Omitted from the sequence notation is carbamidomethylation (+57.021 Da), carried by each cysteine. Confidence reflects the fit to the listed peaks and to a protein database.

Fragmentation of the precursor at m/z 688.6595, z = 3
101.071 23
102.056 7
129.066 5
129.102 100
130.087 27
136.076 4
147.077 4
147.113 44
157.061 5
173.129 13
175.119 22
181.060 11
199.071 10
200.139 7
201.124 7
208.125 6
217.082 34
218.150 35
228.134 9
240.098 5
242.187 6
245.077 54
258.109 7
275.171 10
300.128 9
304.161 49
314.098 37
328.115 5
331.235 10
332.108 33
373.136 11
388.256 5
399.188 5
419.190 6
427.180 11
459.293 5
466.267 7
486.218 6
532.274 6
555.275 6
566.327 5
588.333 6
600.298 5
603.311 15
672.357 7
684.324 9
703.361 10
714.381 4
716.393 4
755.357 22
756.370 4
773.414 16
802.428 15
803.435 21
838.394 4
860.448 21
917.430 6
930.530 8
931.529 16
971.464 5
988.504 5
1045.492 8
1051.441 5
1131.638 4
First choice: KPDDVEAM(ox)SSQSGLALDER
Confidence: 0.99
Competing matches: -
Modified residues: oxidation on M8
Molecular formula: C83H138N24O35S
Intensity explained: 27%
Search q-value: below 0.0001
Protein match: Microtubule associated protein 1B (MAP1B, A0ABI7Y8G7)
Protein positions: 1479-1497
Taxon: Felis catus
Observed mass: 2062.957 Da
Peak labels: 304.161 -> y2, 101.071 -> imm Q, 175.119 -> y1, 755.357 -> b7, 860.448 -> y8, 773.414 -> y7, 603.311 -> y5, 427.180 -> internal PDDV, 684.324 -> b6, 102.056 -> imm E, 555.275 -> b5, 532.274 -> y4, 486.218 -> b9-H2O^2, 419.190 -> y3, 988.504 -> y9, 328.115 -> internal PDD, 716.393 -> y6, 838.394 -> b8-CH4SO
Likely interfering peptide: DESLKVDEQLAK (2+), giving 147.113 -> y1, 218.150 -> y2, 245.077 -> b2, 331.235 -> y3, 332.108 -> b3, 459.293 -> y4, 588.333 -> y5, 672.357 -> b6, 703.361 -> y6, 802.428 -> y7, 930.530 -> y8

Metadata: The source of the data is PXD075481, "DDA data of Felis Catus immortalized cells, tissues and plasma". The specimen is from Felis catus. The sample: material: brain tissue; health: healthy. The digest was prepared with trypsin. These are HCD spectra acquired on Q Exactive HF.